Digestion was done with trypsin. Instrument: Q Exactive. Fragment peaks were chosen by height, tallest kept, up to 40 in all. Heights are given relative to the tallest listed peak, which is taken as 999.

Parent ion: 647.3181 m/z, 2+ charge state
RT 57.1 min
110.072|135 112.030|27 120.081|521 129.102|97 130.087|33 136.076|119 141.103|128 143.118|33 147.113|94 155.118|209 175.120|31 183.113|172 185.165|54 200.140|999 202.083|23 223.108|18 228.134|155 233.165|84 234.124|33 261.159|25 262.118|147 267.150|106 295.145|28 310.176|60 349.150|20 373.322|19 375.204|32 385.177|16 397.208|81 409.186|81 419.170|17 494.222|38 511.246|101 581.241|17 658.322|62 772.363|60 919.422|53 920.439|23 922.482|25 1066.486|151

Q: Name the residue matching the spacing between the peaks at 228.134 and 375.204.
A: Taking the difference yields 147.070, in agreement with phenylalanine (F), residue mass 147.068.

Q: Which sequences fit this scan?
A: NIFFNFNSYK
Estimated confidence: 99%

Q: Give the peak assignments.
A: [(120.081, "imm F"), (129.102, "y(1)-H2O"), (130.087, "y(1)-NH3"), (136.076, "imm Y"), (147.113, "y(1)"), (200.140, "a(2)"), (202.083, "internal-NS"), (228.134, "b(2)"), (233.165, "internal-IF-CO"), (234.124, "internal-FN-CO"), (261.159, "internal-IF"), (262.118, "internal-FN"), (267.150, "internal-FF-CO"), (295.145, "internal-FF"), (310.176, "y(2)"), (349.150, "internal-FNS"), (375.204, "b(3)"), (397.208, "y(3)"), (409.186, "internal-FFN"), (494.222, "y(4)-NH3"), (511.246, "y(4)"), (658.322, "y(5)"), (772.363, "y(6)"), (919.422, "y(7)"), (1066.486, "y(8)")]

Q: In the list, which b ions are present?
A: b2 and b3.

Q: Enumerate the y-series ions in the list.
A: y1, y2, y3, y4, y5, y6, y7 and y8.

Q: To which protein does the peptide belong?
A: Beta sliding clamp (dnaN, S5ZL25, Treponema pedis), residues 222 to 231.